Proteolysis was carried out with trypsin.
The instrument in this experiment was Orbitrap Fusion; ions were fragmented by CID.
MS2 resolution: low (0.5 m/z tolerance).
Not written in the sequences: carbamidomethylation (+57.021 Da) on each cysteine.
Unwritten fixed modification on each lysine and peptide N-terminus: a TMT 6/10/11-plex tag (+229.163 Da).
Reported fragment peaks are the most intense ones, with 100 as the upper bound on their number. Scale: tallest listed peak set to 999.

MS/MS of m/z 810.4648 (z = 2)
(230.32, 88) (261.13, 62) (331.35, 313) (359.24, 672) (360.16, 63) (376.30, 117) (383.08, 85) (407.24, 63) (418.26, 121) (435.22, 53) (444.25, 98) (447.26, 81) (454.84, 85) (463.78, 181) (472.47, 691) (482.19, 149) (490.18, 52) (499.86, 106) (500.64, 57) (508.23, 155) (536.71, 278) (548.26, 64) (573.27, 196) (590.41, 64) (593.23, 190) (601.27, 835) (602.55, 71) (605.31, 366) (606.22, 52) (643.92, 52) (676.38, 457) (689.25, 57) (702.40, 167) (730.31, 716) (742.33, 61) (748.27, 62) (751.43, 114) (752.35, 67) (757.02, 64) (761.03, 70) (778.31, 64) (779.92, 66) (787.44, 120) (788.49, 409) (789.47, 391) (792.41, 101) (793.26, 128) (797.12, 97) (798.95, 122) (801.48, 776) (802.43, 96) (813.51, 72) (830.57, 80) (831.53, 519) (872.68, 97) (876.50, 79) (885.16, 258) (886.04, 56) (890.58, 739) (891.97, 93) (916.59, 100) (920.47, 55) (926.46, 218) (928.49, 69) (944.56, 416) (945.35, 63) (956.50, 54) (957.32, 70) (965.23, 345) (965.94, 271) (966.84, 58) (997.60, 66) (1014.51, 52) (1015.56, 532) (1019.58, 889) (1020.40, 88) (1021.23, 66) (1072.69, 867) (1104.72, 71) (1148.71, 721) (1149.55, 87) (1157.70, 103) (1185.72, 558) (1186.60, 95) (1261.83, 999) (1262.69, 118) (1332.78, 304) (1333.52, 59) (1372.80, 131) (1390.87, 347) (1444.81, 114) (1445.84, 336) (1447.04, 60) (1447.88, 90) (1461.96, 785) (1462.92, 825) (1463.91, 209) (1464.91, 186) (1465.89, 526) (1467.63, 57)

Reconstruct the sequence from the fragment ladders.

The neutral mass is 1618.915 Da for the 2+ precursor at m/z 810.4648.

y series, C-terminal residue first, counted from water plus a proton (19.018):
y? 435.22: +416.20 = a gap of unknown composition
y? 548.26: +113.04 = L/I
y? 605.31: +57.05 = G
y? 676.38: +71.07 = A
y? 890.58: +214.20 = a mass that would fit D + V, or L/I + T
y? 1019.58: +129.00 = E
y? 1148.71: +129.13 = E
y? 1261.83: +113.12 = L/I
The last y ion falls 358.09 short of MH+, which corresponds to E with the terminal +229.16

Start at 1.007 (a proton) and follow the b series from the N-terminus:
b1 359.24: +358.23 = E with the terminal +229.16
b2 472.47: +113.23 = L/I
b3 601.27: +128.80 = E
b4 730.31: +129.04 = E
b5 831.53: +101.22 = T
b6 944.56: +113.03 = L/I
b7 1015.56: +71.00 = A
b8 1072.69: +57.13 = G
b9 1185.72: +113.03 = L/I
b10 1332.78: +147.06 = F
b11 1445.84: +113.06 = L/I
What remains between the final b ion and the whole peptide (MH+, less water)? 156.07 = R

The match is ELEETLAGLFIR (calculated mass 1618.913 Da). The mass differences alone cannot distinguish L from I.

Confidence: high, 99%
Marked peaks:
331.35	a1
359.24	b1
360.16	b1 13C
418.26	y3-NH3
435.22	y3
444.25	a2
472.47	b2
548.26	y4
573.27	a3
601.27	b3
605.31	y5
606.22	y5 13C
676.38	y6
702.40	a4
730.31	b4
801.48	precursor-H2O²⁺
813.51	b5-H2O
831.53	b5
890.58	y8
916.59	a6
926.46	b6-H2O
944.56	b6
997.60	b7-H2O
1015.56	b7
1019.58	y9
1020.40	y9 13C
1072.69	b8
1148.71	y10
1149.55	y10 13C
1157.70	a9
1185.72	b9
1186.60	b9 13C
1261.83	y11
1262.69	y11 13C
1332.78	b10
1445.84	b11
1447.04	b11 13C